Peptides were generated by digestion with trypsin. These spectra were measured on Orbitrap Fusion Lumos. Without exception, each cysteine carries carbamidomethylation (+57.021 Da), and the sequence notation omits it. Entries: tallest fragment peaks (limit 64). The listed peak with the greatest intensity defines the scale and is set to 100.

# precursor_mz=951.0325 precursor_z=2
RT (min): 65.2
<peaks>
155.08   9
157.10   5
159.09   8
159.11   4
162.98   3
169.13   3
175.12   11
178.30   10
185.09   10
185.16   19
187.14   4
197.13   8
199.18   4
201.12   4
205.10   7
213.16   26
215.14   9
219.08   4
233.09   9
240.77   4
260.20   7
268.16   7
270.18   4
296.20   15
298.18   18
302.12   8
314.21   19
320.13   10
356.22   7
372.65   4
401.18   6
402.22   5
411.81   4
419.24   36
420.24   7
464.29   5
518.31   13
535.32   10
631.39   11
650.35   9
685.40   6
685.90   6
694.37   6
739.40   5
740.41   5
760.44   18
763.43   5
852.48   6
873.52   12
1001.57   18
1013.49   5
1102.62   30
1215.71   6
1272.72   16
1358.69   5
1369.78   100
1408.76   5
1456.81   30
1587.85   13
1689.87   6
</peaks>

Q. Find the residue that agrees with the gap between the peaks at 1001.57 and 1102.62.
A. The spacing comes out at 101.05. That corresponds to threonine (T), residue mass 101.05.

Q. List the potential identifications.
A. VLTMSPGLTQLEIVPFR
Match confidence: very high
Other candidates: n/a

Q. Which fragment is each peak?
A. y1 175.12, y3 419.24, y4 518.31, y5 631.39, y6 760.44, y7 873.52, y8 1001.57, y9 1102.62, y10 1215.71, y11 1272.72, y12 1369.78, y12^2+ 685.40, y13 1456.81, y14 1587.85, b2 213.16, b3 314.21, y3-NH3 402.22, b3-H2O 296.20, a2 185.16, int PG 155.08, int SP-CO 157.10, int VP-CO 169.13, int SP 185.09, int LT-CO 187.14, int VP 197.13, int TM-CO 205.10, int LT 215.14, int MS 219.08, int TM 233.09, int PGL 268.16, int TMS-H2O 302.12, int TMS 320.13, int LEI 356.22, y12^2+ isotope 685.90